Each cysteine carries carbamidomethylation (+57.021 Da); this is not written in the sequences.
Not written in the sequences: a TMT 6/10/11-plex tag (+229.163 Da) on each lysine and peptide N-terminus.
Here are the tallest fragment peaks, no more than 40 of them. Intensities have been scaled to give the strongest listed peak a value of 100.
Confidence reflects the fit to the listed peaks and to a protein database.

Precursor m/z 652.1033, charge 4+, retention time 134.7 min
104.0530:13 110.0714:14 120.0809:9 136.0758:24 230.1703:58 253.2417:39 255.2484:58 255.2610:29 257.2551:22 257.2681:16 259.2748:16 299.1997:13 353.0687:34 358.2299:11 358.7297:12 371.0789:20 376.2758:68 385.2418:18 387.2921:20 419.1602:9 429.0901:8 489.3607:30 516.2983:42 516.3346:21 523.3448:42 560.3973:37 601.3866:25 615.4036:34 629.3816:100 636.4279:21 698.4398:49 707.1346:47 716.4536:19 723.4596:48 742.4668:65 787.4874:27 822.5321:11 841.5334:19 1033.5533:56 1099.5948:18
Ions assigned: 376.2758 is y1+ +K, 523.3448 is y2+ +F, 636.4279 is y3+ +L, 1099.5948 is y7+, 358.2299 is b1+ +Q, 516.2983 is b3+ +TG, 629.3816 is b4+ +L, 742.4668 is b5+ +L, 841.5334 is b6+ +V, 601.3866 is a4+, 385.2418 is int(TGLL), 104.0530 is M immonium, 110.0714 is H immonium, 120.0809 is F immonium, 136.0758 is Y immonium, 230.1703 is tag ion
First choice: QTGLLVMGPENHGDYQLFK
Match confidence: 0.99
Mods: only the fixed ones | Cleavages seen: 9 of 18 | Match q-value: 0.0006 | Protein: Peroxisomal sarcosine oxidase (A0A3Q2CPC8) | Residues: 88-106 | Observed mass: 2604.384 Da | Order taken from the database: T2-G3, M7-H12, G13-Q16

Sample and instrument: Sample from Cyprinodon variegatus. Recorded for this sample: run type: fraction series; material: liver; sex: male; TMT mix: 5 ethinyl estradiol 100 ng/L pools and 5 solvent control (DMSO) pools; time: 7 days exposure. The proteins underwent trypsin digestion. The experiment used LTQ Orbitrap Elite as its mass spectrometer.